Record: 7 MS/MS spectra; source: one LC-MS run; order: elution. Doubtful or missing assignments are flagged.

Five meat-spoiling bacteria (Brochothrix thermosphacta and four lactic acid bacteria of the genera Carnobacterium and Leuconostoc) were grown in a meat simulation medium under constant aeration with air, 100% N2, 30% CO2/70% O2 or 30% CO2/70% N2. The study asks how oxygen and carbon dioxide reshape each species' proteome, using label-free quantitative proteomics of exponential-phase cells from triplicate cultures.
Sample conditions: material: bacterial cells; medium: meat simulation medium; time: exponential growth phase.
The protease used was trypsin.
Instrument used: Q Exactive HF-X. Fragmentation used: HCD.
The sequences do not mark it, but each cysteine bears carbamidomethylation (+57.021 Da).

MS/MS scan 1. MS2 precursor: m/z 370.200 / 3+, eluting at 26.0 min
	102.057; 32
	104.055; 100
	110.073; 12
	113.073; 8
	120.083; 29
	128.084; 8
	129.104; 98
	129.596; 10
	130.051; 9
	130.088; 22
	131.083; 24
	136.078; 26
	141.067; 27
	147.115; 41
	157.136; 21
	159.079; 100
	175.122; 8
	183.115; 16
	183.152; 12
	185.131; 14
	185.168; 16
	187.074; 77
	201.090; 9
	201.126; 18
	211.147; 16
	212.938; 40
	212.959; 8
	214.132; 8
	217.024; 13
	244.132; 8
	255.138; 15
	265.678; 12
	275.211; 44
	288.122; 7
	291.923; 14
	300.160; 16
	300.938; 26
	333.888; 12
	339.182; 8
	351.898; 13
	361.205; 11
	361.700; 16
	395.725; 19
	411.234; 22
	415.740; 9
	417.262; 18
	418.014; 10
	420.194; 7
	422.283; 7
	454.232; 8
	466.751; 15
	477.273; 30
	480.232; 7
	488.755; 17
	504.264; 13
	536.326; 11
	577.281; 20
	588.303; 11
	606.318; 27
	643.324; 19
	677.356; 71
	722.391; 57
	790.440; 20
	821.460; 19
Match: MNALAESDKK selected as M+2
Posterior probability: 0.65
Next best: MN[+0.9840]ALAESDKK selected as M+1 (prob. 0.25)
A deamidated peptide is hard to tell from a heavier isotope of the unmodified one.
Assignments for the first candidate:
	102.057; 32 [immonium E]
	104.055; 100 [immonium M]
	110.073; 12 [none]
	113.073; 8 [none]
	120.083; 29 [none]
	128.084; 8 [none]
	129.104; 98 [y1-H2O]
	129.596; 10 [y2-NH3 2+]
	130.051; 9 [none]
	130.088; 22 [y1-NH3]
	131.083; 24 [none]
	136.078; 26 [none]
	141.067; 27 [none]
	147.115; 41 [y1]
	157.136; 21 [none]
	159.079; 100 [none]
	175.122; 8 [none]
	183.115; 16 [none]
	183.152; 12 [none]
	185.131; 14 [none]
	185.168; 16 [none]
	187.074; 77 [none]
	201.090; 9 [none]
	201.126; 18 [none]
	211.147; 16 [none]
	212.938; 40 [none]
	212.959; 8 [none]
	214.132; 8 [none]
	217.024; 13 [none]
	244.132; 8 [none]
	255.138; 15 [none]
	265.678; 12 [none]
	275.211; 44 [y2]
	288.122; 7 [AES internal]
	291.923; 14 [none]
	300.160; 16 [none]
	300.938; 26 [none]
	333.888; 12 [none]
	339.182; 8 [y6 2+]
	351.898; 13 [none]
	361.205; 11 [none]
	361.700; 16 [none]
	395.725; 19 [y7 2+]
	411.234; 22 [none]
	415.740; 9 [none]
	417.262; 18 [none]
	418.014; 10 [none]
	420.194; 7 [none]
	422.283; 7 [none]
	454.232; 8 [none]
	466.751; 15 [none]
	477.273; 30 [y4]
	480.232; 7 [none]
	488.755; 17 [none]
	504.264; 13 [none]
	536.326; 11 [none]
	577.281; 20 [none]
	588.303; 11 [y5-H2O]
	606.318; 27 [y5]
	643.324; 19 [none]
	677.356; 71 [y6]
	722.391; 57 [none]
	790.440; 20 [y7]
	821.460; 19 [none]

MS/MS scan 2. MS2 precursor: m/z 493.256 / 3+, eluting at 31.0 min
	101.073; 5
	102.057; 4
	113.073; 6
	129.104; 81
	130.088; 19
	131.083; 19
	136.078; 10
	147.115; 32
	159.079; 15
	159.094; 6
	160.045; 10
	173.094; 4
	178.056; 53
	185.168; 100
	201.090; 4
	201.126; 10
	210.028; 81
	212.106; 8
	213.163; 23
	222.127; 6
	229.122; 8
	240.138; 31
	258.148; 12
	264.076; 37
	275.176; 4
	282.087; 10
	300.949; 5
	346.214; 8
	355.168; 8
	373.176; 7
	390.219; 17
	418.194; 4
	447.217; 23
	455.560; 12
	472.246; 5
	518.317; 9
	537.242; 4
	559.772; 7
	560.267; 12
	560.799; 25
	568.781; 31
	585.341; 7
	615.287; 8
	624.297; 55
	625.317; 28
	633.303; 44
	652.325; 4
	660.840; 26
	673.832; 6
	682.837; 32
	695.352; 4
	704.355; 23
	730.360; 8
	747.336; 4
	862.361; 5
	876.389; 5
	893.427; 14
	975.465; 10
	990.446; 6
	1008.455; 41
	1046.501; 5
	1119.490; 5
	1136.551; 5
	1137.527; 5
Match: LVEKDYDD[-18.0106]KGWK
Posterior probability: 0.50
Next best: LVEKDYD[-18.0106]DKGWK (prob. 0.40)
The peaks do not settle the modification site.
Assignments for the first candidate:
	101.073; 5 [none]
	102.057; 4 [immonium E]
	113.073; 6 [none]
	129.104; 81 [y1-H2O]
	130.088; 19 [y1-NH3]
	131.083; 19 [none]
	136.078; 10 [immonium Y]
	147.115; 32 [y1]
	159.079; 15 [none]
	159.094; 6 [immonium W]
	160.045; 10 [none]
	173.094; 4 [none]
	178.056; 53 [none]
	185.168; 100 [a2]
	201.090; 4 [none]
	201.126; 10 [VE-CO internal]
	210.028; 81 [none]
	212.106; 8 [none]
	213.163; 23 [b2]
	222.127; 6 [none]
	229.122; 8 [VE internal]
	240.138; 31 [EK-H2O internal]
	258.148; 12 [EK internal]
	264.076; 37 [none]
	275.176; 4 [none]
	282.087; 10 [none]
	300.949; 5 [none]
	346.214; 8 [none]
	355.168; 8 [EKD-H2O internal]
	373.176; 7 [EKD internal]
	390.219; 17 [y3]
	418.194; 4 [none]
	447.217; 23 [y7 2+]
	455.560; 12 [y11 3+]
	472.246; 5 [VEKD internal]
	518.317; 9 [y4]
	537.242; 4 [none]
	559.772; 7 [y9-H2O 2+]
	560.267; 12 [y9-NH3 2+]
	560.799; 25 [none]
	568.781; 31 [y9 2+]
	585.341; 7 [none]
	615.287; 8 [none]
	624.297; 55 [y10-H2O 2+]
	625.317; 28 [none]
	633.303; 44 [y10 2+]
	652.325; 4 [none]
	660.840; 26 [none]
	673.832; 6 [y11-H2O 2+]
	682.837; 32 [y11 2+]
	695.352; 4 [none]
	704.355; 23 [none]
	730.360; 8 [y6]
	747.336; 4 [none]
	862.361; 5 [none]
	876.389; 5 [none]
	893.427; 14 [y7]
	975.465; 10 [none]
	990.446; 6 [y8-H2O]
	1008.455; 41 [y8]
	1046.501; 5 [none]
	1119.490; 5 [none]
	1136.551; 5 [y9]
	1137.527; 5 [none]

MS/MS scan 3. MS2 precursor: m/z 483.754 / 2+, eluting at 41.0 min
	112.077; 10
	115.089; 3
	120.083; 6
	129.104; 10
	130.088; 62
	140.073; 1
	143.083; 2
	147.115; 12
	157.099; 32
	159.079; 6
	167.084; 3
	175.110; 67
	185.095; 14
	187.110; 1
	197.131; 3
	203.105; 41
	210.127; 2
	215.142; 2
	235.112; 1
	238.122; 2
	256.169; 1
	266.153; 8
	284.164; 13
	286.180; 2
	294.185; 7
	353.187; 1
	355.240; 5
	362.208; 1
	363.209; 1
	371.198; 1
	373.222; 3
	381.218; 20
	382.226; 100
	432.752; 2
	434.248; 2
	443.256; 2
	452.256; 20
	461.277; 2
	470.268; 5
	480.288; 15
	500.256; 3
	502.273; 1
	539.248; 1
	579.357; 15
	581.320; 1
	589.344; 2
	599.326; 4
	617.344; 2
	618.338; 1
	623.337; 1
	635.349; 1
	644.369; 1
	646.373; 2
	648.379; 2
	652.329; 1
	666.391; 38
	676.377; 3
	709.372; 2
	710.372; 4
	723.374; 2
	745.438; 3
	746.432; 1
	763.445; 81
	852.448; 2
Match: unknown

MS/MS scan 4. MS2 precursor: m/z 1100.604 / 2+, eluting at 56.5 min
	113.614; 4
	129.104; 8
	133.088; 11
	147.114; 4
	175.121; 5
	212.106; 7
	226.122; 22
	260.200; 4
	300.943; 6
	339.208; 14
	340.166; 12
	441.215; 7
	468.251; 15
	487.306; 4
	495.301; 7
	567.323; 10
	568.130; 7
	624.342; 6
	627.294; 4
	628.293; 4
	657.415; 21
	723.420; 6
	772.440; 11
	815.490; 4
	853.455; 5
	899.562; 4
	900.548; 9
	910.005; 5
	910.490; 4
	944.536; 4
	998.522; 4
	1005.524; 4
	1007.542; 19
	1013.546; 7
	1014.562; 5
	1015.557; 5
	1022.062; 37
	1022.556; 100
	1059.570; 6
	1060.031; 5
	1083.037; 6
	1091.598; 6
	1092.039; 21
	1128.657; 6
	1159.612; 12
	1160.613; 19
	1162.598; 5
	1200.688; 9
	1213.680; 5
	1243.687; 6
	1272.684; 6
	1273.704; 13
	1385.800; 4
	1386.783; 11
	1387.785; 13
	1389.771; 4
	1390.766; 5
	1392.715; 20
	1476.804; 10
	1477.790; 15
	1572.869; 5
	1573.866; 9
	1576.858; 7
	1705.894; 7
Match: GVPQIEVSFDIDKN[+0.9840]GIVNVR
Posterior probability: 0.99
Backbone bonds with an ion: 13 of 19
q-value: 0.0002
Residues the ladder does not order: G1-V2, P3-Q4, I11-D12, G15-I16, V17-V19
Assignments:
	113.614; 4 [none]
	129.104; 8 [a2]
	133.088; 11 [none]
	147.114; 4 [none]
	175.121; 5 [y1]
	212.106; 7 [none]
	226.122; 22 [none]
	260.200; 4 [none]
	300.943; 6 [none]
	339.208; 14 [PQI internal]
	340.166; 12 [none]
	441.215; 7 [none]
	468.251; 15 [PQIE internal]
	487.306; 4 [y4]
	495.301; 7 [b5]
	567.323; 10 [PQIEV internal]
	568.130; 7 [none]
	624.342; 6 [b6]
	627.294; 4 [none]
	628.293; 4 [none]
	657.415; 21 [y6]
	723.420; 6 [b7]
	772.440; 11 [y7]
	815.490; 4 [none]
	853.455; 5 [y15 2+]
	899.562; 4 [none]
	900.548; 9 [y8]
	910.005; 5 [y16 2+]
	910.490; 4 [none]
	944.536; 4 [none]
	998.522; 4 [none]
	1005.524; 4 [none]
	1007.542; 19 [none]
	1013.546; 7 [b19 2+]
	1014.562; 5 [none]
	1015.557; 5 [none]
	1022.062; 37 [none]
	1022.556; 100 [y18 2+]
	1059.570; 6 [none]
	1060.031; 5 [none]
	1083.037; 6 [none]
	1091.598; 6 [precursor-H2O 2+]
	1092.039; 21 [none]
	1128.657; 6 [y10]
	1159.612; 12 [none]
	1160.613; 19 [none]
	1162.598; 5 [none]
	1200.688; 9 [none]
	1213.680; 5 [none]
	1243.687; 6 [y11]
	1272.684; 6 [none]
	1273.704; 13 [none]
	1385.800; 4 [none]
	1386.783; 11 [none]
	1387.785; 13 [none]
	1389.771; 4 [none]
	1390.766; 5 [y12]
	1392.715; 20 [none]
	1476.804; 10 [none]
	1477.790; 15 [y13]
	1572.869; 5 [none]
	1573.866; 9 [none]
	1576.858; 7 [y14]
	1705.894; 7 [y15]

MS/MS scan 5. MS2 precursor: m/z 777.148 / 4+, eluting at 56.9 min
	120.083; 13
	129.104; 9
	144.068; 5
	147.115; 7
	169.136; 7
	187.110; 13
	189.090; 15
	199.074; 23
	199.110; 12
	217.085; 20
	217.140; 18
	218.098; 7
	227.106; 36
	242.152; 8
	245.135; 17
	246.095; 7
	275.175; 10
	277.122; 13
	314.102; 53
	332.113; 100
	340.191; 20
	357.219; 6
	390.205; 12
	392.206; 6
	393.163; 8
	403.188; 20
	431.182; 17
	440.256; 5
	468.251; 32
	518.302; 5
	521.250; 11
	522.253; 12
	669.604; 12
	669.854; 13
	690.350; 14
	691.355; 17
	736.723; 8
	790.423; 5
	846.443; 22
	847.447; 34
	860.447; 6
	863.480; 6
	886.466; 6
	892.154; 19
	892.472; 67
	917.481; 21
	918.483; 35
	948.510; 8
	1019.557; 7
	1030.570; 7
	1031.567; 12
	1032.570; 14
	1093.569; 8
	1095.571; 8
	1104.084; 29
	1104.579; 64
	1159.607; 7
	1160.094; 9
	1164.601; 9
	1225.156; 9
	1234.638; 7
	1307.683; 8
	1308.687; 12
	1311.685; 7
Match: DTDVPELQPDYLKDQLSQATDTIKDAGK selected as M+1
Posterior probability: 0.65
Next best: DTDVPELQPDYLKDQ[+0.9840]LSQATDTIKDAGK (prob. 0.20)
A deamidated peptide is hard to tell from a heavier isotope of the unmodified one.
Assignments for the first candidate:
	120.083; 13 [none]
	129.104; 9 [y1-H2O]
	144.068; 5 [none]
	147.115; 7 [y1]
	169.136; 7 [none]
	187.110; 13 [y2-NH3]
	189.090; 15 [a2]
	199.074; 23 [b2-H2O]
	199.110; 12 [none]
	217.085; 20 [b2]
	217.140; 18 [none]
	218.098; 7 [none]
	227.106; 36 [none]
	242.152; 8 [none]
	245.135; 17 [none]
	246.095; 7 [none]
	275.175; 10 [y3]
	277.122; 13 [none]
	314.102; 53 [b3-H2O]
	332.113; 100 [b3]
	340.191; 20 [PEL internal]
	357.219; 6 [LKD internal]
	390.205; 12 [y4]
	392.206; 6 [none]
	393.163; 8 [none]
	403.188; 20 [a4]
	431.182; 17 [b4]
	440.256; 5 [none]
	468.251; 32 [PELQ internal]
	518.302; 5 [y5]
	521.250; 11 [none]
	522.253; 12 [none]
	669.604; 12 [none]
	669.854; 13 [none]
	690.350; 14 [none]
	691.355; 17 [none]
	736.723; 8 [none]
	790.423; 5 [none]
	846.443; 22 [none]
	847.447; 34 [y8]
	860.447; 6 [none]
	863.480; 6 [none]
	886.466; 6 [none]
	892.154; 19 [none]
	892.472; 67 [none]
	917.481; 21 [none]
	918.483; 35 [none]
	948.510; 8 [y9]
	1019.557; 7 [y10]
	1030.570; 7 [none]
	1031.567; 12 [none]
	1032.570; 14 [none]
	1093.569; 8 [none]
	1095.571; 8 [y20-NH3 2+]
	1104.084; 29 [y20 2+]
	1104.579; 64 [y20 2+ 13C]
	1159.607; 7 [y21-NH3 2+]
	1160.094; 9 [none]
	1164.601; 9 [none]
	1225.156; 9 [none]
	1234.638; 7 [y12]
	1307.683; 8 [none]
	1308.687; 12 [none]
	1311.685; 7 [none]

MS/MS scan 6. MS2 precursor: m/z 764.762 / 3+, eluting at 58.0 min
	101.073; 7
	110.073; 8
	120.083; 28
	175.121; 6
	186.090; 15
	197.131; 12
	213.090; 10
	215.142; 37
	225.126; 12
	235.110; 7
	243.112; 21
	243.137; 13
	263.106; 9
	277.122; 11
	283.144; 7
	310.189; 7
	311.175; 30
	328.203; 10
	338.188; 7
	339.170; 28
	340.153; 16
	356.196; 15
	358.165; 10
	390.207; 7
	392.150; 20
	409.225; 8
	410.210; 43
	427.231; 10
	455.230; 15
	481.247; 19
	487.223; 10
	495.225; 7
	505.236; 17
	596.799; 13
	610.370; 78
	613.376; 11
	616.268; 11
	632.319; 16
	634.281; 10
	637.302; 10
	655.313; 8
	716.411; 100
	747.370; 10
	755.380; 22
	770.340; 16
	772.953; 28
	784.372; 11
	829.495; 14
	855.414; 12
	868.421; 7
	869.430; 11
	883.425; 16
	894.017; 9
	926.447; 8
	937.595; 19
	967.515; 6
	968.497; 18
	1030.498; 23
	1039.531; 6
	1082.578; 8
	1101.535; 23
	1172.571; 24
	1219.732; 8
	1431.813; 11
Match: EIDFELIPDPNAPKVPVIER selected as M+1
Posterior probability: 0.99
Backbone bonds with an ion: 10 of 19
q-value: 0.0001
Residues the ladder does not order: E1-I2, P8-D9, P10-A12, P13-V15, P16-E19
Assignments:
	101.073; 7 [none]
	110.073; 8 [none]
	120.083; 28 [immonium F]
	175.121; 6 [y1]
	186.090; 15 [NA internal]
	197.131; 12 [VP internal]
	213.090; 10 [PD internal]
	215.142; 37 [a2]
	225.126; 12 [b2-H2O]
	235.110; 7 [DF-CO internal]
	243.112; 21 [none]
	243.137; 13 [b2]
	263.106; 9 [DF internal]
	277.122; 11 [FE internal]
	283.144; 7 [PNA internal]
	310.189; 7 [none]
	311.175; 30 [none]
	328.203; 10 [none]
	338.188; 7 [none]
	339.170; 28 [none]
	340.153; 16 [b3-H2O]
	356.196; 15 [none]
	358.165; 10 [b3]
	390.207; 7 [FEL internal]
	392.150; 20 [DFE internal]
	409.225; 8 [none]
	410.210; 43 [none]
	427.231; 10 [none]
	455.230; 15 [none]
	481.247; 19 [none]
	487.223; 10 [b4-H2O]
	495.225; 7 [PDPNA internal]
	505.236; 17 [b4]
	596.799; 13 [none]
	610.370; 78 [y11 2+]
	613.376; 11 [y5]
	616.268; 11 [b5-H2O]
	632.319; 16 [none]
	634.281; 10 [b5]
	637.302; 10 [none]
	655.313; 8 [none]
	716.411; 100 [y13 2+]
	747.370; 10 [b6]
	755.380; 22 [none]
	770.340; 16 [none]
	772.953; 28 [y14 2+]
	784.372; 11 [none]
	829.495; 14 [y15 2+]
	855.414; 12 [none]
	868.421; 7 [none]
	869.430; 11 [none]
	883.425; 16 [none]
	894.017; 9 [y16 2+]
	926.447; 8 [none]
	937.595; 19 [y8]
	967.515; 6 [none]
	968.497; 18 [none]
	1030.498; 23 [none]
	1039.531; 6 [none]
	1082.578; 8 [none]
	1101.535; 23 [none]
	1172.571; 24 [none]
	1219.732; 8 [y11]
	1431.813; 11 [y13]

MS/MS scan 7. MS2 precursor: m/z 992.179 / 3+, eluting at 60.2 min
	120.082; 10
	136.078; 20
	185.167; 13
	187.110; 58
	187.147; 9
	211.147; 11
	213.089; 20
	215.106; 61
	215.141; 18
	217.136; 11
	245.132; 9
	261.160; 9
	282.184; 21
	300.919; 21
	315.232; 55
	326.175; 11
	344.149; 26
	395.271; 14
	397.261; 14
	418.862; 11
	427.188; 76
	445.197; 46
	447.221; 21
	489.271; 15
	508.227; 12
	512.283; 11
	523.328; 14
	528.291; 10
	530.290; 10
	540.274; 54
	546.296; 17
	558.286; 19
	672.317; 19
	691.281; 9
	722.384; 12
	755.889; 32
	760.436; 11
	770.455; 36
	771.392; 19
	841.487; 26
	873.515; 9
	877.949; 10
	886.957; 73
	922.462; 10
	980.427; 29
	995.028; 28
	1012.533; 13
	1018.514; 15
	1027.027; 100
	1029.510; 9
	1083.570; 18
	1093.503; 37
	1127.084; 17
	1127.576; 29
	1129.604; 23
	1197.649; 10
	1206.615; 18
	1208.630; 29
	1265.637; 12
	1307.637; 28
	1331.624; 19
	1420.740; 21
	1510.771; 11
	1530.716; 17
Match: DVETLYSIPLALQAQGM[+15.9949]DQIVCDHLK selected as M+1
Posterior probability: 0.99
Backbone bonds with an ion: 16 of 25
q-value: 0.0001
Residues the ladder does not order: D1-V2, L10-Q13, A14-Q15, G16-M17, Q19-I20, H24-K26
Assignments:
	120.082; 10 [none]
	136.078; 20 [immonium Y]
	185.167; 13 [none]
	187.110; 58 [a2]
	187.147; 9 [TL-CO internal]
	211.147; 11 [IP internal]
	213.089; 20 [none]
	215.106; 61 [b2]
	215.141; 18 [TL internal]
	217.136; 11 [none]
	245.132; 9 [none]
	261.160; 9 [none]
	282.184; 21 [PLA internal]
	300.919; 21 [none]
	315.232; 55 [none]
	326.175; 11 [none]
	344.149; 26 [b3]
	395.271; 14 [IPLA internal]
	397.261; 14 [y3]
	418.862; 11 [none]
	427.188; 76 [b4-H2O]
	445.197; 46 [b4]
	447.221; 21 [none]
	489.271; 15 [none]
	508.227; 12 [none]
	512.283; 11 [y4]
	523.328; 14 [PLALQ internal]
	528.291; 10 [none]
	530.290; 10 [a5]
	540.274; 54 [b5-H2O]
	546.296; 17 [none]
	558.286; 19 [b5]
	672.317; 19 [y5]
	691.281; 9 [none]
	722.384; 12 [none]
	755.889; 32 [none]
	760.436; 11 [none]
	770.455; 36 [none]
	771.392; 19 [y6]
	841.487; 26 [none]
	873.515; 9 [none]
	877.949; 10 [none]
	886.957; 73 [none]
	922.462; 10 [none]
	980.427; 29 [none]
	995.028; 28 [y18-CH4SO 2+]
	1012.533; 13 [y8]
	1018.514; 15 [b9]
	1027.027; 100 [y18 2+]
	1029.510; 9 [none]
	1083.570; 18 [y19 2+]
	1093.503; 37 [none]
	1127.084; 17 [y20 2+]
	1127.576; 29 [y9]
	1129.604; 23 [none]
	1197.649; 10 [none]
	1206.615; 18 [none]
	1208.630; 29 [y21 2+]
	1265.637; 12 [none]
	1307.637; 28 [none]
	1331.624; 19 [y11]
	1420.740; 21 [y25-H2O 2+]
	1510.771; 11 [none]
	1530.716; 17 [y13]